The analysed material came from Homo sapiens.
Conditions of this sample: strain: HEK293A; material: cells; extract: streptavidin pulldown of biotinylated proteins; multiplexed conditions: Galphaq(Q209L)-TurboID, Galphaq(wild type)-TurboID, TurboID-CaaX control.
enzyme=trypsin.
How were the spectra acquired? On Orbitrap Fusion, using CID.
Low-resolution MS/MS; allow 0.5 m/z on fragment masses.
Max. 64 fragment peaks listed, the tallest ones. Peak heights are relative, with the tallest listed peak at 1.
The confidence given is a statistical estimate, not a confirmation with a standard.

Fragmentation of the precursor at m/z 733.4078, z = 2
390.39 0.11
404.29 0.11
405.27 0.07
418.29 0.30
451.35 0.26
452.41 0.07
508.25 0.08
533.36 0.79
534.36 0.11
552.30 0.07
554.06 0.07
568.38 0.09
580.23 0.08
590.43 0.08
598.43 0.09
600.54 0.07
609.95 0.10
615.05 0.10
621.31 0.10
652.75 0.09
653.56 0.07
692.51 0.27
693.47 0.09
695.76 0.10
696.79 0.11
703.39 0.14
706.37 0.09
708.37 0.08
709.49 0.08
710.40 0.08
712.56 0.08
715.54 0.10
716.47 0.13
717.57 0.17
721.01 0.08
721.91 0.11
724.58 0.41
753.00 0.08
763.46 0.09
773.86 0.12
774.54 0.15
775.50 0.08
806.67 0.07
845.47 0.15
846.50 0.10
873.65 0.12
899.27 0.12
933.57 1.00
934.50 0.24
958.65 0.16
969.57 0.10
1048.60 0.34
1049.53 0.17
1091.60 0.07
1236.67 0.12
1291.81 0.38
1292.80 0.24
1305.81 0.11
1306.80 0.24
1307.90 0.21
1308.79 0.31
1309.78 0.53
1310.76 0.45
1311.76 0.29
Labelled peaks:
* 508.25 = y4
* 621.31 = y5
* 692.51 = y6
* 763.46 = y7
* 933.57 = y9
* 1048.60 = y10
* 418.29 = b1
* 533.36 = b2
* 590.43 = b3
* 703.39 = b4
* 774.54 = b5
* 845.47 = b6
* 958.65 = b7
* 1291.81 = b10
* 390.39 = a1
* 724.58 = p-H2O 2+
* 534.36 = b2 M+1
* 693.47 = y6 M+1
* 775.50 = b5 M+1
* 846.50 = b6 M+1
* 934.50 = y9 M+1
* 1049.53 = y10 M+1
* 1292.80 = b10 M+1
Top hit: [+304.2071]-IDGLAALSMDR
P(correct): 99%
Chemical formula: C56[13C]7H109N15[15N]2O20S; Theoretical neutral mass: 1464.7931 Da; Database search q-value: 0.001; Protein: BCL-6 corepressor (BCOR, Q6W2J9); Protein positions: 64-74; Observed mass: 1464.801 Da; Order not fixed by the main ion series: S8-D10